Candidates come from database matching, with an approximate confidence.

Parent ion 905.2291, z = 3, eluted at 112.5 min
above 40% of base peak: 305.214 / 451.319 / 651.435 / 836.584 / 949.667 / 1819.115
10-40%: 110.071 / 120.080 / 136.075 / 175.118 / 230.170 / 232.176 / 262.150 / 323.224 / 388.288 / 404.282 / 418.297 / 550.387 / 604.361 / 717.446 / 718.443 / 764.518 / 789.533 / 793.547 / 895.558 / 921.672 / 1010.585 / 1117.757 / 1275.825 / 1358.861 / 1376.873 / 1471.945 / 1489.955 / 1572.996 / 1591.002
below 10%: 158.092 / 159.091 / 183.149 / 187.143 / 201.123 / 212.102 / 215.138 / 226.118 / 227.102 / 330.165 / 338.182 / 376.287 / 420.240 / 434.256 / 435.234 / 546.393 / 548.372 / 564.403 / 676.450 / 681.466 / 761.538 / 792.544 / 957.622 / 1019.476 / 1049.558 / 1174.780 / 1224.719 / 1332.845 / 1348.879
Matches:
- (tmtpro)-VK(tmtpro)IPAGTTLTLDMLTVK(tmtpro) (confidence 0.99)
Monoisotopic mass: 2712.6645 Da
Bonds covered: 15 of 16
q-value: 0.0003
Source protein: N-acetylneuraminate-9-phosphate synthase (Nans, Q99J77)
Position in protein: 299-315
Organism: Mus musculus
Order not shown by the fragments: P4-A5
Labelled peaks:
m/z 187.14: int(TL-CO)
m/z 201.12: int(TV)
m/z 215.14: int(TL)
m/z 226.12: int(PAG)
m/z 305.21: tag ion
m/z 330.17: int(TLD)
m/z 376.29: a1
m/z 404.28: b1
m/z 451.32: y1
m/z 546.39: int(K(tmtpro)I)
m/z 550.39: y2
m/z 651.44: y3
m/z 764.52: y4
m/z 836.58: b2
m/z 895.56: y5
m/z 921.67: a3
m/z 949.67: b3
m/z 1010.59: y6
m/z 1117.76: b5
m/z 1174.78: b6
m/z 1224.72: y8
m/z 1275.83: b7
m/z 1348.88: a8
m/z 1358.86: b8-H2O
m/z 1376.87: b8
m/z 1471.95: b9-H2O
m/z 1489.96: b9
m/z 1573.00: b10-H2O
m/z 1591.00: b10
m/z 1819.12: b12

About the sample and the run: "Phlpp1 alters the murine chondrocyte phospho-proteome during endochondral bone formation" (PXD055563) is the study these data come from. Origin (species): Mus musculus. The sample: material: chondrocytes; extract: total protein (unenriched); fraction: 01. The proteins underwent trypsin digestion. The instrument was Orbitrap Fusion Lumos.